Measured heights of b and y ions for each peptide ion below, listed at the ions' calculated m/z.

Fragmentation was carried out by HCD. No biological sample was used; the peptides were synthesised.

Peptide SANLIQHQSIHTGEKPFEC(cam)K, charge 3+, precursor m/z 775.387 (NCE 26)
147.11 13 y1
273.12 23 b3
307.14 47 y2
386.20 60 b4
499.29 17 b5
615.32 25 b11++
616.79 20 y10++
665.85 17 b12++
680.31 41 y5
849.41 66 y14++
913.44 100 y15++
969.98 76 y16++
994.47 15 y8
1009.51 42 b18++
1026.52 24 y17++
1083.54 19 y18++
1095.51 22 y9

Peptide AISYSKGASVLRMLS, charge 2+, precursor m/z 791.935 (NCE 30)
185.13 27 b2
219.13 1 y2
272.16 28 b3
435.22 3 b4
506.28 10 y4
531.31 15 y10++
574.83 14 y11++
617.35 11 b12++
619.36 9 y5
650.35 4 b6
656.36 16 y12++
682.87 9 b13++
699.87 51 y13++
707.37 7 b7
718.43 8 y6
739.41 19 b14++
756.42 6 y14++
778.41 7 b8
805.46 21 y7
865.44 2 b9
876.50 17 y8
933.52 100 y9
1061.61 26 y10
1148.65 31 y11
1311.71 8 y12
1398.74 17 y13

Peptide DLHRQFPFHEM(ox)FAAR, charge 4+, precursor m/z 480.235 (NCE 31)
175.12 24 y1
229.12 7 b2
232.63 2 y4++
246.16 17 y2
261.64 8 b4++
317.19 27 y3
325.67 26 b5++
366.18 9 b3
370.67 2 y6++
374.51 6 y9+++
393.53 7 b9+++
399.21 20 b6++
436.55 11 b10+++
439.20 30 y7++
447.73 9 b7++
464.26 55 y4
485.56 5 b11+++
512.74 12 y8++
518.25 24 y12+++
521.27 13 b8++
522.28 12 b4
561.26 47 y9++
563.94 100 y13+++
589.80 12 b9++
601.64 2 y14+++
611.30 18 y5
634.80 5 y10++
650.34 12 b5
654.32 7 b10++
727.84 4 b11++
740.34 19 y6
797.41 11 b6
801.37 2 b12++
877.40 8 y7
1041.53 12 b8
1121.52 2 y9

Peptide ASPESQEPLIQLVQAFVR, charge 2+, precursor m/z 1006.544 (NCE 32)
159.08 1 b2
175.12 10 y1
256.13 1 b3
274.19 5 y2
385.17 5 b4
421.26 8 y3
472.20 3 b5
492.29 10 y4
600.26 3 b6
620.35 17 y5
642.40 5 y11++
719.42 14 y6
729.30 8 b7
832.50 15 y7
927.51 7 y16++
939.44 1 b9
960.56 32 y8
1052.53 1 b10
1073.65 14 y9
1180.58 1 b11
1186.73 5 y10
1283.78 100 y11
1412.83 19 y12
1540.88 5 y13
1627.92 8 y14
1756.96 1 y15
1854.01 1 y16

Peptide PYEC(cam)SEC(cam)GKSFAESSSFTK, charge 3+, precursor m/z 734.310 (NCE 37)
147.11 71 y1
248.16 100 y2
261.12 100 b2
390.17 54 b3
395.23 39 y3
482.26 35 y4
550.20 21 b4
569.29 27 y5
637.23 5 b5
638.31 11 y12++
656.33 59 y6
718.33 6 y13++
766.27 11 b6
785.37 37 y7
826.37 5 y15++
856.40 53 y8
926.30 5 b7
970.90 6 y17++
983.32 4 b8
1003.47 36 y9
1090.51 62 y10
1218.60 11 y11
1275.62 19 y12
1435.65 11 y13

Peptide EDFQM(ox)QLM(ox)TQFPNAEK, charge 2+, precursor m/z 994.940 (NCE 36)
147.11 8 y1
245.08 14 b2
276.16 4 y2
347.19 16 y3
392.15 3 b3
461.24 9 y4
520.20 5 b4
541.25 11 y9++
558.29 100 y5
667.24 4 b5
705.36 30 y6
795.30 1 b6
799.37 1 y13++
833.42 4 y7
908.38 1 b7
934.46 14 y8
1081.50 7 y9
1194.58 4 y10
1322.64 1 y11

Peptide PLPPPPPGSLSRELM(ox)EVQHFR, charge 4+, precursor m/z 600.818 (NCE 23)
211.14 25 b2
308.20 3 b3
405.25 3 b4
459.25 1 y3
502.30 1 b5
587.30 4 y4
601.31 100 y15+++
633.66 3 y16+++
666.01 21 y17+++
698.36 31 y18+++
730.71 88 y19+++
852.93 2 y14++
901.45 5 y15++
949.98 1 y16++
998.51 1 y17++

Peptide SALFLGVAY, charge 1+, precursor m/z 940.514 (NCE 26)
159.08 2 b2
182.08 1 y1
253.12 12 y2
272.16 45 b3
352.19 3 y3
409.21 6 y4
419.23 97 b4
522.29 36 y5
532.31 66 b5
589.33 100 b6
669.36 14 y6
688.40 99 b7
759.44 43 b8
782.44 3 y7

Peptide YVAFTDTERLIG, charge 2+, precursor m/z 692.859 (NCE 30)
189.12 4 y2
263.14 73 b2
334.18 35 b3
458.31 4 y4
481.24 2 b4
542.26 5 b9++
587.35 4 y5
688.40 17 y6
803.43 22 y7
904.47 53 y8
1051.54 41 y9
1083.51 3 b9
1122.58 100 y10
1196.59 7 b10
1221.65 4 y11

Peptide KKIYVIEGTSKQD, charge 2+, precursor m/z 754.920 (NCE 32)
134.04 10 y1
257.20 78 b2
262.10 76 y2
370.28 80 b3
390.20 41 y3
477.23 35 y4
533.34 32 b4
578.28 13 y5
624.37 52 b11++
632.41 81 b5
635.30 78 y6
688.40 89 b12++
690.87 44 y12++
745.50 61 b6
764.34 53 y7
874.54 39 b7
877.43 89 y8
931.56 13 b8
976.49 50 y9
1032.61 43 b9
1119.64 47 b10
1139.56 100 y10
1247.74 52 b11
1252.64 79 y11
1380.74 12 y12

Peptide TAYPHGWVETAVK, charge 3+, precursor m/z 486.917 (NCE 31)
147.11 21 y1
173.09 30 b2
246.18 6 y2
317.22 3 y3
418.27 7 y4
513.77 100 y9++
547.31 8 y5
562.30 57 y10++
643.83 31 y11++
646.38 8 y6
679.35 18 y12++
832.46 4 y7
889.48 30 y8
1026.54 9 y9
1123.59 5 y10